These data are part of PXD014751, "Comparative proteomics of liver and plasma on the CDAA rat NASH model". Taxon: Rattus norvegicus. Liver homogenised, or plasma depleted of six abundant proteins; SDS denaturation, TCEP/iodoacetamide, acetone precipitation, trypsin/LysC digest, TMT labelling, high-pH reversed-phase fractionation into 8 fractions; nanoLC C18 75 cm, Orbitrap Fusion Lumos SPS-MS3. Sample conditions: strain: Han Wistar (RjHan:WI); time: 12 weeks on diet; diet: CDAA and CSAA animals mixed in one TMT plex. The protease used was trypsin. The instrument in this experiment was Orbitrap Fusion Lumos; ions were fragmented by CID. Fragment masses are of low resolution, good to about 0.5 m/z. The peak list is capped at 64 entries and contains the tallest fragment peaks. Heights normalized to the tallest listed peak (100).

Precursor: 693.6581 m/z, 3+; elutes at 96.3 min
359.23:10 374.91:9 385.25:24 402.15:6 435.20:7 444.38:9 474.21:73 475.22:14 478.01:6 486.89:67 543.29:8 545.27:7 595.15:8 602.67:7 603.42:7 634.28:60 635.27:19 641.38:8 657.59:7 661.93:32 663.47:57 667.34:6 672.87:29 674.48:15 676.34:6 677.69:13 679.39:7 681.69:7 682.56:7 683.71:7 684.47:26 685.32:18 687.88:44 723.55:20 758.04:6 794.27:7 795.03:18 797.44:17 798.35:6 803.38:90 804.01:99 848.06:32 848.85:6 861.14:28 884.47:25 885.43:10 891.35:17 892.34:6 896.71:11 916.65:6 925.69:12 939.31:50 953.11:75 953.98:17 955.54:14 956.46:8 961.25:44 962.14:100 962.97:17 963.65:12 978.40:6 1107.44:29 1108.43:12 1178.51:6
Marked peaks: 385.25: y3, 486.89: y8^2, 595.15: y10^2, 723.55: y12^2, 803.38: y13^2, 861.14: y14^2, 359.23: b1, 474.21: b2, 634.28: b3, 891.35: b5, 978.40: b6, 1107.44: b7, 1178.51: b8, 848.06: b12^2, 896.71: b13^2, 953.11: b14^2, 797.44: y6-NH3, 884.47: y7-NH3, 955.54: y8-NH3, 545.27: b7-H2O^2, 687.88: p-H2O^3, 475.22: b2 M+1, 635.27: b3 M+1, 798.35: y6-NH3 M+1, 885.43: y7-NH3 M+1, 892.34: b5 M+1, 956.46: y8-NH3 M+1, 1108.43: b7 M+1
Assignment: (tmt)-EDC(cam)PC(cam)SEASLC(cam)RPIR (high, 99%)
Modified residues: a TMT 6/10/11-plex tag on the N-terminus, carbamidomethylation on C3, carbamidomethylation on C5 and carbamidomethylation on C11; Monoisotopic mass: 2077.9546 Da; Precursor error: -1.0 ppm; Bonds covered: 10 of 14; From protein: Di-N-acetylchitobiase (Ctbs, Q01460); Location: 24-38; Species: Rattus norvegicus; Residues the ladder does not order: P4-C5, S9-R12